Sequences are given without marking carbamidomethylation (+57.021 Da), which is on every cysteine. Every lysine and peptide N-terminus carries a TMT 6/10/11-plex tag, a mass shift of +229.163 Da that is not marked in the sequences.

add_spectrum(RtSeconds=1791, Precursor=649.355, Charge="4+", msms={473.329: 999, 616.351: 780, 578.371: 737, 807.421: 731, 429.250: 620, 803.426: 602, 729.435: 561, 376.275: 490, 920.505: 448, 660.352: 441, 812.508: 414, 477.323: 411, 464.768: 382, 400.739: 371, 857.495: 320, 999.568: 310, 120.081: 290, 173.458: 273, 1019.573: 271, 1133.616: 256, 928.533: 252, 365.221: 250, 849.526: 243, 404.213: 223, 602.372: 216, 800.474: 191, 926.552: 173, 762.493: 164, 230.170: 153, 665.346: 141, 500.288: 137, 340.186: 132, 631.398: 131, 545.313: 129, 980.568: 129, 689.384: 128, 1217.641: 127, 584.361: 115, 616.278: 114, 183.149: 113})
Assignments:
376.275	y(1) +K
477.323	y(2) +T
578.371	y(3) +T
762.493	y(5) +IA
849.526	y(6) +S
980.568	y(7) +M
689.384	y(12)++
545.313	b(3) +TDV
616.351	b(4) +A
729.435	b(5) +I
800.474	b(6) +A
857.495	b(7) +G
928.533	b(8) +A
999.568	b(9) +A
1217.641	b(11) +MS
631.398	y(4)-H2O
230.170	whole tag
Best match: TDVAIAGAAMSPATGAMSIATTK
How sure: 99%
Lower-ranked matches: none found
Calculated mass: 2593.3861 Da | Bonds covered: 14 of 22 | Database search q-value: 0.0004 | Protein match: Golgi-associated RAB2 interactor protein 3 (GARIN3, Q8TC56) | Location: 280-302 | Residues the ladder does not order: T1-V3, M10-S11, P12-A16, I19-A20

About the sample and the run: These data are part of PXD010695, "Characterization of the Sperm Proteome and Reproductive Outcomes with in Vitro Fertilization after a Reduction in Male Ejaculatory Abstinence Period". The sample material stems from Homo sapiens. Protease used: trypsin. The instrument was Orbitrap Fusion, and the fragmentation method was HCD.